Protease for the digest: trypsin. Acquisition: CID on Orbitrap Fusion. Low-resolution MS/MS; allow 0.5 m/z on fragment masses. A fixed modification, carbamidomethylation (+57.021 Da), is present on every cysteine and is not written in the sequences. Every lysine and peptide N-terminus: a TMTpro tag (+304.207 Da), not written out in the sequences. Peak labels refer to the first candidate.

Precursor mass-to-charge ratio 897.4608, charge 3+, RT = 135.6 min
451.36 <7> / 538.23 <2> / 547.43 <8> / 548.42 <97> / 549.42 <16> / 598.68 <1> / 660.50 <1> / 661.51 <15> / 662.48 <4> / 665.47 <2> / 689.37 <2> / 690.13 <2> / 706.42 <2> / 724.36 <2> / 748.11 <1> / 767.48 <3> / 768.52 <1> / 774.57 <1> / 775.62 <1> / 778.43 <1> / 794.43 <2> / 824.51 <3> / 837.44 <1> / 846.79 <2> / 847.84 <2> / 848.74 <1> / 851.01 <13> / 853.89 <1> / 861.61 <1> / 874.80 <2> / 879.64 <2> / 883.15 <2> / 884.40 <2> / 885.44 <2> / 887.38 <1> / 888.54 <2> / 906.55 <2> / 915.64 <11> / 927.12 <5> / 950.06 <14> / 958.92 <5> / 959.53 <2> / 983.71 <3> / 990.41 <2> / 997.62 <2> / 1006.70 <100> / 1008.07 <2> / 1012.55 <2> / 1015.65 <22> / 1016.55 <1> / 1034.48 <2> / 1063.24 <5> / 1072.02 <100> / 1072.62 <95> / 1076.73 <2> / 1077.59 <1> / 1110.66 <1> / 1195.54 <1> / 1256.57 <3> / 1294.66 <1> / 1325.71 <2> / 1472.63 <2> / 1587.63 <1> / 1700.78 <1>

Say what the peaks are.
451.36: y1 | 548.42: y2 | 549.42: y2 M+1 | 661.51: y3 | 662.48: y3 M+1 | 794.43: b11++ | 824.51: b4 | 851.01: b12++ | 906.55: b13-H2O++ | 915.64: b13++ | 950.06: b14-H2O++ | 958.92: b14++ | 1006.70: b15-H2O++ | 1015.65: b15++ | 1072.02: b16++ or y16++ | 1256.57: b8 | 1472.63: b10 | 1700.78: b12

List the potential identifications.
{"QDFESTDESEDIESLIPK": "99%"}

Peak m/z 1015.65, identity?
At m/z 1015.65 the ion is b15++, which denotes the first 15 residues (QDFESTDESEDIESL), charge 2+.

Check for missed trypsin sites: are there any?
Missed sites: 0.

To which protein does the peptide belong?
Protein POF1B (POF1B, Q8WVV4), residues 287 to 304.

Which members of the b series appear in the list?
b4, b8, b10, b11, b12, b13, b14 and b15.